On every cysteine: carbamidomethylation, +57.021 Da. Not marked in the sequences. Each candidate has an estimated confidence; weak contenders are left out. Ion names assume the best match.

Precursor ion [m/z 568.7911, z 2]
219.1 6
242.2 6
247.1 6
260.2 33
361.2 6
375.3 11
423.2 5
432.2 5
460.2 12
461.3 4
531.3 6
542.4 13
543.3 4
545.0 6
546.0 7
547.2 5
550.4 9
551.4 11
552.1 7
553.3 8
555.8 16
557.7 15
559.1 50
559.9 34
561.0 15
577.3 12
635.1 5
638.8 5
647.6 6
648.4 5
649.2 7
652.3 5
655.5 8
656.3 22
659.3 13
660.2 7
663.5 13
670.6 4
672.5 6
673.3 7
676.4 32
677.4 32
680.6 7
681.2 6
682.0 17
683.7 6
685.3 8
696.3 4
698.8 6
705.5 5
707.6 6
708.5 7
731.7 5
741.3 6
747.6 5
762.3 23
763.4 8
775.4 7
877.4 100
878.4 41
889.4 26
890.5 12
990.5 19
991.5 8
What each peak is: y2-H2O 242.2 | y2 260.2 | y3 375.3 | y5-NH3 659.3 | y5-NH3 isotope 660.2 | y5 676.4 | b5 762.3 | b5 isotope 763.4 | b6 877.4 | b6 isotope 878.4 | b7 990.5 | b7 isotope 991.5
Match: (+27.99)-RLYWDDLK (likely, 70%)
Precursor neutral mass: 1135.568 Da

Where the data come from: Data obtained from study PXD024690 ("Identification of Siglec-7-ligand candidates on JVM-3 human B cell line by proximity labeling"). The material is from Homo sapiens. Recorded for this sample: strain: JVM-3; material: cells; treatment: Siglec-7-Fc bait; extract: streptavidin pull-down of proximity-biotinylated proteins. The protease here was trypsin. Spectra were acquired by CID fragmentation; the instrument was LTQ Orbitrap Elite. The fragment scans are low resolution (about ±0.5 m/z).